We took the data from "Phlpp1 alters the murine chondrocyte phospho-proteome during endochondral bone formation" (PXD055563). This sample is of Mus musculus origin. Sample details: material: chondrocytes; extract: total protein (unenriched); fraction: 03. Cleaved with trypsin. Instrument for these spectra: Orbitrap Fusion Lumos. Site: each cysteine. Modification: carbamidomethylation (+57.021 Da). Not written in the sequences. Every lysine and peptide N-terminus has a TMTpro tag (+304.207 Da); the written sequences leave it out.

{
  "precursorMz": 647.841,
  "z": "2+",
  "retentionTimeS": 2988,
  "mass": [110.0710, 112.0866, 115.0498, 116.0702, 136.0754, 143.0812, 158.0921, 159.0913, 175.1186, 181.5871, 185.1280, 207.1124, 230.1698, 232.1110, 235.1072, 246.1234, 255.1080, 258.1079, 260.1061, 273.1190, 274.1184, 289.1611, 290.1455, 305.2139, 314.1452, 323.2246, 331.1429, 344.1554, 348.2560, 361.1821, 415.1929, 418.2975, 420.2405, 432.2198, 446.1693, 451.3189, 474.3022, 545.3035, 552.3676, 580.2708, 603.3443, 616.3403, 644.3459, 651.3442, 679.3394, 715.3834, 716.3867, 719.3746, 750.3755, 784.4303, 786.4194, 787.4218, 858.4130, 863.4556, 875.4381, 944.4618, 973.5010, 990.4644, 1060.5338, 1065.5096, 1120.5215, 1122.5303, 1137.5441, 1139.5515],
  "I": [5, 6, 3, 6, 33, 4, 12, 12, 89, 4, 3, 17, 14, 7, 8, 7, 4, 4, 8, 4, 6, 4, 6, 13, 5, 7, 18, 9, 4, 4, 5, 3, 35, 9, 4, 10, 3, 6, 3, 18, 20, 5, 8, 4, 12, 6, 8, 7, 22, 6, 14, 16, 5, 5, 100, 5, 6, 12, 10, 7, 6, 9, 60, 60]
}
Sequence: N[Deamidated]CVAIAADR, firm
Modifications: deamidation on N1; Elemental formula: C47[13C]7H92N14[15N]2O18S; Matched intensity: 50%; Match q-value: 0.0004; From protein: Proteasome subunit beta type-3 (Psmb3, Q9R1P1); Residues: 18-26; Species: Mus musculus; Precursor neutral mass: 1293.667 Da
Interpreted peaks: {"175.1186": "y1", "290.1455": "y2", "361.1821": "y3", "432.2198": "y4", "545.3035": "y5", "616.3403": "y6", "875.4381": "y8", "420.2405": "b1", "580.2708": "b2", "679.3394": "b3", "750.3755": "b4", "863.4556": "b5", "158.0921": "y1-NH3", "273.1190": "y2-NH3", "344.1554": "y3-NH3", "415.1929": "y4-NH3", "858.4130": "y8-NH3", "651.3442": "a3", "143.0812": "internal AA", "185.1280": "internal AI", "232.1110": "internal CV-CO", "258.1079": "internal AAD", "260.1061": "internal CV", "331.1429": "internal CVA", "112.0866": "imm. R-NH3", "305.2139": "tag ion"}